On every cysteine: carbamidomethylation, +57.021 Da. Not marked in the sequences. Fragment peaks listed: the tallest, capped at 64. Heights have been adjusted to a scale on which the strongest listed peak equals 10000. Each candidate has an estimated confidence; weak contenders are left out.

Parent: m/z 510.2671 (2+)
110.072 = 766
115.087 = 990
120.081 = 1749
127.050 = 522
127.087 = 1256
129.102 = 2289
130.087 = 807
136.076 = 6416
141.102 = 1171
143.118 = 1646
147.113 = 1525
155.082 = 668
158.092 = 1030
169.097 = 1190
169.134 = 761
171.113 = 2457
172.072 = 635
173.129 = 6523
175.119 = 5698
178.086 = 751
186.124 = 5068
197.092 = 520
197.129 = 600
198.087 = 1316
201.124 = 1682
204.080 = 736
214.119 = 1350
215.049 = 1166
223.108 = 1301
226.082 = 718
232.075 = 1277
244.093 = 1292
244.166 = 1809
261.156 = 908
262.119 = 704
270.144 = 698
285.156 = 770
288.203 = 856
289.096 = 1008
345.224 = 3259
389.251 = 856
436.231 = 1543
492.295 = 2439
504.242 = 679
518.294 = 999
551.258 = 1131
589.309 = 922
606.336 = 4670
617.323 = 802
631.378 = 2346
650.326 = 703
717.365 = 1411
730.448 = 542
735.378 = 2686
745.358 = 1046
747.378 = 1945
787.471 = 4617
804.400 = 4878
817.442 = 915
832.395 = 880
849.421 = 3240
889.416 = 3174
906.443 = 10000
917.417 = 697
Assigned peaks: 120.081 [imm F], 143.118 [a2], 158.092 [y1-NH3], 171.113 [b2], 175.119 [y1], 285.156 [b3], 288.203 [y2], 345.224 [y3], 492.295 [y4], 589.309 [y5-NH3], 606.336 [y5], 717.365 [y6-H2O], 735.378 [y6], 832.395 [y7-NH3], 849.421 [y7], 889.416 [y8-NH3], 906.443 [y8]
Proposed peptide: LGNENFGIR
Reliability: high, 99%
Modified residues: none | Molecular formula: C44H70N14O14 | Calculated monoisotopic mass: 1018.5196 Da | Backbone bonds with an ion: 8 of 8 | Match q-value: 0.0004 | Precursor neutral mass: 1018.520 Da

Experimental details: The study covers Spodoptera frugiperda and Trichoplusia ni. For digestion, trypsin was used. Where isotope peaks gave a fragment's charge, it was converted to its singly charged m/z.